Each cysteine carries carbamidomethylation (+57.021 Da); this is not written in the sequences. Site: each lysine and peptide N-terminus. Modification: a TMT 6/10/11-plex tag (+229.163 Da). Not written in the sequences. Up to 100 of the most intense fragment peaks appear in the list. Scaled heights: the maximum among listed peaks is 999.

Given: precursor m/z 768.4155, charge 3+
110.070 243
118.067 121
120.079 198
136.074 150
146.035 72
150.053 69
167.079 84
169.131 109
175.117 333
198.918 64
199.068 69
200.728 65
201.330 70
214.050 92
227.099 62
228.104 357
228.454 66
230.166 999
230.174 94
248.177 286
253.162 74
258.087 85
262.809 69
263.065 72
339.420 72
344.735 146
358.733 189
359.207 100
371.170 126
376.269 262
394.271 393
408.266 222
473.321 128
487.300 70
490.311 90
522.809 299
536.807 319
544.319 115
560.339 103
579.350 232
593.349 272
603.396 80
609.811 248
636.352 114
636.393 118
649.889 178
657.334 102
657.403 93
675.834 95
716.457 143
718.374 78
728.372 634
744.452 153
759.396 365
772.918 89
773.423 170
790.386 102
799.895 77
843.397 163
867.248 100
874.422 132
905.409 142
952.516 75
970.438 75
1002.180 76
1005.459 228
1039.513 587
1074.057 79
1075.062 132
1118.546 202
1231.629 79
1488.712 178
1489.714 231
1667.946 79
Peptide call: EKVPCILMN(deam)NTQQLR
Confidence: 0.99
Elemental formula: C93[13C]8H173N25[15N]2O29S2 | Theoretical neutral mass: 2302.2543 Da | Explained intensity: 36% | Bond coverage: 10 of 14 | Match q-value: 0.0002 | Protein match: Protein unc-13 homolog A (Unc13a, Q4KUS2) | Order not shown by the fragments: P4-C5, N10-T11, Q12-L14
Labelled peaks:
- y1, 175.117
- whole tag, 230.166
- b2(2+), 358.733
- b1, 359.207
- int(PCI), 371.170
- b3(2+), 408.266
- b5(2+), 536.807
- y4, 544.319
- b6(2+), 593.349
- b7(2+), 649.889
- b2, 716.457
- y6, 759.396
- b9(2+), 772.918
- y7, 874.422
- y8, 1005.459
- y9, 1118.546
- y10, 1231.629
- y12, 1488.712
- y12 13C, 1489.714

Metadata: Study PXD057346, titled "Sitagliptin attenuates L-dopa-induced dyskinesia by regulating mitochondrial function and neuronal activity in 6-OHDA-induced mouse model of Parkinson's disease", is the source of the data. Material from Mus musculus was analysed. Sample details: run type: fraction series; material: striatum; mixed conditions: vehicle + L-dopa and sitagliptin + L-dopa; fraction: fraction 09. Proteolysis was carried out with trypsin. Fragmentation by HCD; spectra measured on Orbitrap Exploris 240.